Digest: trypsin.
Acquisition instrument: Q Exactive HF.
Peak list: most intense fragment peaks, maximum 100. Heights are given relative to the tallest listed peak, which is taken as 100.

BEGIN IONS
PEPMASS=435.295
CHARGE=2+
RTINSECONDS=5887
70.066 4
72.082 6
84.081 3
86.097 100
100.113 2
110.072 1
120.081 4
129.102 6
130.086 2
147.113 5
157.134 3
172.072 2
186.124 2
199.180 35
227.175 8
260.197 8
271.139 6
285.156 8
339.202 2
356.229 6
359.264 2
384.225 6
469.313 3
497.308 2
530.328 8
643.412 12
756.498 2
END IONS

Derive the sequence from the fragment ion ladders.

A precursor at m/z 435.295 with charge 2+ means a neutral mass of 868.575 Da.

Take water plus a proton (19.018) as the start and read the y series from the C-terminus:
y1 147.113: +128.095 = K
y2 260.197: +113.084 = L/I
y3 359.264: +99.067 = V
y5 530.328: +171.064 = a gap that may be G + N (this step gives no order)
y6 643.412: +113.084 = L/I
y7 756.498: +113.086 = L/I
From: last y ion; to: whole peptide (MH+); difference: 113.08 = L/I

From these steps alone: LLL<gap 171.064>VLK. Read L as L or I.

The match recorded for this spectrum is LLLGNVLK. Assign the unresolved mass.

Gap 171.064 -> GN (171.064)
The peptide's calculated mass is 868.575 Da.

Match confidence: very high
Assignments: 147.113 [y1+] | 260.197 [y2+] | 359.264 [y3+] | 530.328 [y5+] | 643.412 [y6+] | 756.498 [y7+] | 227.175 [b2+] | 129.102 [y1-H2O+] | 130.086 [y1-NH3+] | 199.180 [a2+] | 172.072 [internal GN] | 271.139 [internal GNV] | 285.156 [internal LGN] | 384.225 [internal LGNV] | 72.082 [imm V] | 84.081 [imm K-NH3] | 86.097 [imm L/I]